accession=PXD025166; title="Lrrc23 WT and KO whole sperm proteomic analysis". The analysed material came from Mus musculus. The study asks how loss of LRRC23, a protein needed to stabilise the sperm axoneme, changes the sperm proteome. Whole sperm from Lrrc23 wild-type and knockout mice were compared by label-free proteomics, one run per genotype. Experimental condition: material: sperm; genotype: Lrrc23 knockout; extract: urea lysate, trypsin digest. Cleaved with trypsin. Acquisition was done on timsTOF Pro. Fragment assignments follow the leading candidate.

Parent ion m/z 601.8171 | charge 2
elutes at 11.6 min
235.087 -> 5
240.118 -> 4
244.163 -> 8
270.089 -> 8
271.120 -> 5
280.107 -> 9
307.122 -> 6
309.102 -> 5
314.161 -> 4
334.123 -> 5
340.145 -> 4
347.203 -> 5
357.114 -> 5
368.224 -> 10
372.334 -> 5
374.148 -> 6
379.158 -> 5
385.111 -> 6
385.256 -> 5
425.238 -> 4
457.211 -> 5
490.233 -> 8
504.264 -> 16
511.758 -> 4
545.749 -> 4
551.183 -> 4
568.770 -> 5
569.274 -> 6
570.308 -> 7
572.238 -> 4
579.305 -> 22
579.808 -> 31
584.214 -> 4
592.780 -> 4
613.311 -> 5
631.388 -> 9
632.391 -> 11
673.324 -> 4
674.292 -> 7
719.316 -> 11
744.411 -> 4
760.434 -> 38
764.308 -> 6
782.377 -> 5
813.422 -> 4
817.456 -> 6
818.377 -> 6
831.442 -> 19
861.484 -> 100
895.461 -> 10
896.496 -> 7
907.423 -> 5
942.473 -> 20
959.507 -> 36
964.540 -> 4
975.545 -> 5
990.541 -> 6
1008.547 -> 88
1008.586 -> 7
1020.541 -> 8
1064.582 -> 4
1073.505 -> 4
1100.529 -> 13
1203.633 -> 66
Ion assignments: a2 = 314.161, y3-NH3 = 368.224, y3 = 385.256, b4 = 572.238, y5 = 631.388, b5 = 719.316, y6 = 760.434, b6 = 818.377, y7 = 861.484, y8-H2O = 990.541, y8 = 1008.547
Leading candidate: H[+57.0215]FTEFVPLR (60%); [+57.0215]-HFTEFVPLR (30%)
These differ only in where the modification sits.
Protein: V-type proton ATPase catalytic subunit A (Atp6v1a, P50516)
Residues: 468-476
Species: Mus musculus